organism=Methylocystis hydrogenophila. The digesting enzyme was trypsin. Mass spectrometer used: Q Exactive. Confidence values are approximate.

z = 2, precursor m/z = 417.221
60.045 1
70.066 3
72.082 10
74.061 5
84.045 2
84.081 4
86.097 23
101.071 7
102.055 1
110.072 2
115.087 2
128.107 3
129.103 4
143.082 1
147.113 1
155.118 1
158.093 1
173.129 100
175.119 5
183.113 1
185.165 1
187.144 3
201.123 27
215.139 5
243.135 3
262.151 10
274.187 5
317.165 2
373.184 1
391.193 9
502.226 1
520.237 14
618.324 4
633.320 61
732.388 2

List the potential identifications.
TVLEESR
Probability correct: 99%
Other contenders: n/a

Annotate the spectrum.
175.12 [y1] | 262.15 [y2] | 391.19 [y3] | 520.24 [y4] | 633.32 [y5] | 317.17 [y5++] | 732.39 [y6] | 201.12 [b2] | 158.09 [y1-NH3] | 373.18 [y3-H2O] | 502.23 [y4-H2O] | 183.11 [b2-H2O] | 74.06 [a1] | 173.13 [a2] | 215.14 [int LE-CO] | 243.14 [int LE] | 60.05 [S immonium] | 72.08 [V immonium] | 84.05 [E-H2O immonium] | 86.10 [L/I immonium] | 102.06 [E immonium]

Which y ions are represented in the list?
y1, y2, y3, y4, y5 and y6.

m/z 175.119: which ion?
m/z 175.119, ion y1, the last residue (R), charge 1+.

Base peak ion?
The peak at m/z 173.129 is assigned to a2, which represents the first 2 residues (TV), charge 1+, minus CO.

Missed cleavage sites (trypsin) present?
The peptide contains none.